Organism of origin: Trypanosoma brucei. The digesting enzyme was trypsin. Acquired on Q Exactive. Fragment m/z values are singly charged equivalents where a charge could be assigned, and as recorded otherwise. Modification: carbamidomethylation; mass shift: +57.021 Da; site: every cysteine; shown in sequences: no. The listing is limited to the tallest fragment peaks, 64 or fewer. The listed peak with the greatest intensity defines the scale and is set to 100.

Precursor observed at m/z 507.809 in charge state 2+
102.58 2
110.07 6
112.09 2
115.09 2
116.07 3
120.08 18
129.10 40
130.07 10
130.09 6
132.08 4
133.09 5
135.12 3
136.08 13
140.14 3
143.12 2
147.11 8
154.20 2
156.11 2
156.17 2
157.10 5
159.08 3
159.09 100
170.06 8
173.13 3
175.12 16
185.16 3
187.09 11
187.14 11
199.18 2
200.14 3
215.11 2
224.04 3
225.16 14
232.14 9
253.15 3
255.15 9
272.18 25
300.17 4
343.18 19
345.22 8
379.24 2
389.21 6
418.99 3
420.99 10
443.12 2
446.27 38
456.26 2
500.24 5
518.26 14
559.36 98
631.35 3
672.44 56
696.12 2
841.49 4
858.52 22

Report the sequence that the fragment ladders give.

Precursor m/z = 507.809, charge = 2+, neutral mass = 1013.603 Da.

y series, read from the C-terminus, starting from water plus a proton (19.018):
y1 175.12: +156.10 = R
y2 232.14: +57.02 = G
y3 345.22: +113.08 = L/I
y4 446.27: +101.05 = T
y5 559.36: +113.09 = L/I
y6 672.44: +113.08 = L/I
y7 858.52: +186.08 = W
From the final y ion to the whole peptide (MH+): 156.09 = a gap (could be R, or G + V, in either order)

The b series is read from the N-terminus and starts from a proton (1.007):
b(n) 157.10: +156.09 = a gap (could be R, or G + V, in either order)
b(n) 343.18: +186.08 = W
b(n) 456.26: +113.08 = L/I

From these steps alone: {156.09}WLLTLGR. L is written for L/I.

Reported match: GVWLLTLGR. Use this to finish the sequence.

Gap 156.09 -> GV (156.090)
The peptide's calculated mass is 1013.602 Da.

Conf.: near certain
Peak annotations:
m/z 112.09: R-NH3 immonium
m/z 129.10: a2
m/z 157.10: b2
m/z 159.09: W immonium
m/z 175.12: y1
m/z 215.11: y2-NH3
m/z 232.14: y2
m/z 272.18: internal WL-CO
m/z 300.17: internal WL
m/z 343.18: b3
m/z 345.22: y3
m/z 446.27: y4
m/z 456.26: b4
m/z 559.36: y5
m/z 672.44: y6
m/z 841.49: y7-NH3
m/z 858.52: y7